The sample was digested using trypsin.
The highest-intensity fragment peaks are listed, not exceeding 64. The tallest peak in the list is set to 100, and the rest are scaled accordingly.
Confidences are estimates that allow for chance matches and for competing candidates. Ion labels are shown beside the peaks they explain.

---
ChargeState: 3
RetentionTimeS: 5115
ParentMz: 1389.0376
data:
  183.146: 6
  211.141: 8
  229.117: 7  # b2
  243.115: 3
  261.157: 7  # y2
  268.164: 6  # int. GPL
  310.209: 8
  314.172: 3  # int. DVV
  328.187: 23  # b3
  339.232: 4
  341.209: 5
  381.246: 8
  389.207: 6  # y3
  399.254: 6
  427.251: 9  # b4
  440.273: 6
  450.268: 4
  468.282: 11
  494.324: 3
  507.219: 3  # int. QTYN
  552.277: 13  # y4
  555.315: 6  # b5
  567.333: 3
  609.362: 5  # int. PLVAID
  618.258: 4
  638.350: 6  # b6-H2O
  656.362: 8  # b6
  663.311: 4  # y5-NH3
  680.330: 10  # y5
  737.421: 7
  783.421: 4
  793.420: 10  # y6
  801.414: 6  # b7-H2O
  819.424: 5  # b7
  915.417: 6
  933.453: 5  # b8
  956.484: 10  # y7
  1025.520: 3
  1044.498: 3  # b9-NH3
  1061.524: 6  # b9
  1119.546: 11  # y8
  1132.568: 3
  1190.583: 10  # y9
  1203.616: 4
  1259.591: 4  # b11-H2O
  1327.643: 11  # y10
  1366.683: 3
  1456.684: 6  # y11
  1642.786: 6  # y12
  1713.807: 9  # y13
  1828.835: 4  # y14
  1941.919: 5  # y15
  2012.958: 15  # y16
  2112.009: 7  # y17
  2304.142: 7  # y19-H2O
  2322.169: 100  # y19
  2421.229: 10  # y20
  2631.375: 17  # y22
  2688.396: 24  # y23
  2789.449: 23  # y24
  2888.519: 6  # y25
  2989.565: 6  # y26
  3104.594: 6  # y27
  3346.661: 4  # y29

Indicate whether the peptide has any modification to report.
No, there is none to report.

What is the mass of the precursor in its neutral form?
M = (m/z − 1.00728) × 3 = 4164.091 Da.

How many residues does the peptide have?
The peptide is 36 residues long.

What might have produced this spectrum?
LDVVQTYNQDTVTGPLVPLVAIDAWEHAYYLQYQNK
Assignment confidence: almost certain, 99%

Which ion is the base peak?
m/z 2322.169 represents y19, namely the last 19 residues (PLVAIDAWEHAYYLQYQNK), charge 1+.

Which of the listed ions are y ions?
y2, y3, y4, y5, y6, y7, y8, y9, y10, y11, y12, y13, y14, y15, y16, y17, y19, y20, y22, y23, y24, y25, y26, y27 and y29.

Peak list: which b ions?
b2, b3, b4, b5, b6, b7, b8 and b9.

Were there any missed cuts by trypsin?
Count: 0.